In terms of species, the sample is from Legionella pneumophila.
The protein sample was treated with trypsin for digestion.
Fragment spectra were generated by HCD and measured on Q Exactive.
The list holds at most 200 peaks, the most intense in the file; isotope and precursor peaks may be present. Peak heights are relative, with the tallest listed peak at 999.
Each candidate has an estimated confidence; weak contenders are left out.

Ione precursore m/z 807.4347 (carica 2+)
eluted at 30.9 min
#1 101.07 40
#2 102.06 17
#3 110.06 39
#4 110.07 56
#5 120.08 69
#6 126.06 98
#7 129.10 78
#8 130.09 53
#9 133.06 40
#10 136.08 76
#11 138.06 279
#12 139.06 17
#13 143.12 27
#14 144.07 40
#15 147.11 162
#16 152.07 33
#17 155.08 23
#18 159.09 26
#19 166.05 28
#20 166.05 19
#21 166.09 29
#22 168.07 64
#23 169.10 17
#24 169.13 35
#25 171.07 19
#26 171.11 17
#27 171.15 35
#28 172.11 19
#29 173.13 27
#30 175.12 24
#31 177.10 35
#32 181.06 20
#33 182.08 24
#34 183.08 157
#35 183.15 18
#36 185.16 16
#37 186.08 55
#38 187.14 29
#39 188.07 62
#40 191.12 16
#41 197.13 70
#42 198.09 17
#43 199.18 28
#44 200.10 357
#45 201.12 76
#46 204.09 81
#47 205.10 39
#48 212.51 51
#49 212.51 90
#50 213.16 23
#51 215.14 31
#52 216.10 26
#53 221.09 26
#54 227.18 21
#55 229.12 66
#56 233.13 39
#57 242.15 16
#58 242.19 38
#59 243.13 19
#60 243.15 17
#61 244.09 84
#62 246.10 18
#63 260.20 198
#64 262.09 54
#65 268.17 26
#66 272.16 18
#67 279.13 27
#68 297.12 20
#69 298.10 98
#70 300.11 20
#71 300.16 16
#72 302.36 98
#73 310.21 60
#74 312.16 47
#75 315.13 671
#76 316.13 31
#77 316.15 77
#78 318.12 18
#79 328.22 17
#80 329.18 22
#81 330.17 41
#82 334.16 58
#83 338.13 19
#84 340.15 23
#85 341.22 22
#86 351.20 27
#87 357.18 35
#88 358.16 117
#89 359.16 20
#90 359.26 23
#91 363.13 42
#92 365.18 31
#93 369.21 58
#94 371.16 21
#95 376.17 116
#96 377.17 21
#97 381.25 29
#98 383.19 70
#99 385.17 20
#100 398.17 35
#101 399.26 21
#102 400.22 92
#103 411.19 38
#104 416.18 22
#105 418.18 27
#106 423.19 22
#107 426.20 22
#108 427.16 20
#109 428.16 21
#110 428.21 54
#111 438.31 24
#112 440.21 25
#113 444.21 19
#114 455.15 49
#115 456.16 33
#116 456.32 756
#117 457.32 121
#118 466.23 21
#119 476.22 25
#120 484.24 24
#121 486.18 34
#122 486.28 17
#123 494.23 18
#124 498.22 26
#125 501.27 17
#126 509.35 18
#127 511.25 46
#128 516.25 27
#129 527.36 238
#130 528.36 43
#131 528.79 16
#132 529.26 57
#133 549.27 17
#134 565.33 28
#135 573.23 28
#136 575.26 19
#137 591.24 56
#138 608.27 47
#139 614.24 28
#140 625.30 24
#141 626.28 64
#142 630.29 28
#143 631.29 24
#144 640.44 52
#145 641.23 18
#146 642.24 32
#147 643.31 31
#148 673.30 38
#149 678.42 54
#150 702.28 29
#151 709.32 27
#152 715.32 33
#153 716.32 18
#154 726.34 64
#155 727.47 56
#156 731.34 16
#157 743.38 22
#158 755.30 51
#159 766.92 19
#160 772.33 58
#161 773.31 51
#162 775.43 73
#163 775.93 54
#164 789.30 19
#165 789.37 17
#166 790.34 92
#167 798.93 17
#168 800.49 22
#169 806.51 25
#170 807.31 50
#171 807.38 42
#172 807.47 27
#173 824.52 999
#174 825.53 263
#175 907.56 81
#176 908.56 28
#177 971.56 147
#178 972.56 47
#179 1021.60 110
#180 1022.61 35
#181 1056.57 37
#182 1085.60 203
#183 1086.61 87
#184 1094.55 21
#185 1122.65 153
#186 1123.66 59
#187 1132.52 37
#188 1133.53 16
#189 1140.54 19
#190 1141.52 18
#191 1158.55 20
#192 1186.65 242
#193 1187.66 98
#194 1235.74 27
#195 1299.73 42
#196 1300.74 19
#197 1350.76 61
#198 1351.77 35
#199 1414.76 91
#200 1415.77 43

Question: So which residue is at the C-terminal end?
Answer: K = lysine.

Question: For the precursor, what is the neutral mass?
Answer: First m/z − 1.00728, then × 2: 1612.855 Da.

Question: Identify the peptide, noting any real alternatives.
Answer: AQDLTNM(ox)PSLAPVLK (0.99)

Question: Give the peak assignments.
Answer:
- y8, 824.52
- y4, 456.32
- b3, 315.13
- b2, 200.10
- y8 isotope, 825.53
- y11, 1186.65
- y5, 527.36
- y10, 1085.60
- y2, 260.20
- y1, 147.11
- b2-NH3, 183.08
- y11-CH4SO, 1122.65
- y9, 971.56
- y4 isotope, 457.32
- y10-CH4SO, 1021.60
- b3-NH3, 298.10
- y11 isotope, 1187.66
- b7, 790.34
- a4, 400.22
- y13, 1414.76
- y10 isotope, 1086.61
- int QD, 244.09
- y9-CH4SO, 907.56
- y1-H2O, 129.10
- int SL, 201.12
- parent-CH4SO++, 775.43
- int PV, 197.13
- int DL, 229.12
- b7-CH4SO, 726.34
- b6-NH3, 626.28
- y13-CH4SO, 1350.76
- int PVL, 310.21
- y11-CH4SO isotope, 1123.66
- int PSLA, 369.21
- b7-H2O, 772.33
- b5, 529.26
- y7, 727.47
- b4, 428.21
- parent-CH4SO++ isotope, 775.93
- int NM(ox), 262.09
- y1-NH3, 130.09
- y6, 640.44
- b7-NH3, 773.31
- y9 isotope, 972.56
- int DLT-H2O, 312.16
- b5-H2O, 511.25
- y5 isotope, 528.36
- y13 isotope, 1415.77
- int TNM(ox), 363.13
- y12, 1299.73
- int DLT, 330.17
- imm Q, 101.07
- y2-H2O, 242.19
- b4-NH3, 411.19
- int QDL, 357.18
- y10-CH4SO isotope, 1022.61
- int PV-CO, 169.13
- y13-CH4SO isotope, 1351.77
- b3 isotope, 316.13
- int LT, 215.14
- b6, 643.31
- int LT-CO, 187.14
- int LAPV, 381.25
- int PSLAPV, 565.33
- y9-CH4SO isotope, 908.56
- y12-CH4SO, 1235.74
- int SL-CO, 173.13
- int TN, 216.10
- int APV, 268.17
- int LTNM(ox), 476.22
- y4-H2O, 438.31
- b6-H2O, 625.30
- int VL, 213.16
- y3, 359.26
- int LTN, 329.18
- b11-CH4SO, 1094.55
- b3-H2O, 297.12
- b11, 1158.55
- int DLTN, 444.21
- a2, 172.11
- y12 isotope, 1300.74
- b11-H2O, 1140.54
- b11-NH3, 1141.52
- int SLA, 272.16
- a5, 501.27
- parent-NH3++, 798.93
- y9++, 486.28
- int TN-H2O, 198.09
- int AP, 169.10
- int VL-CO, 185.16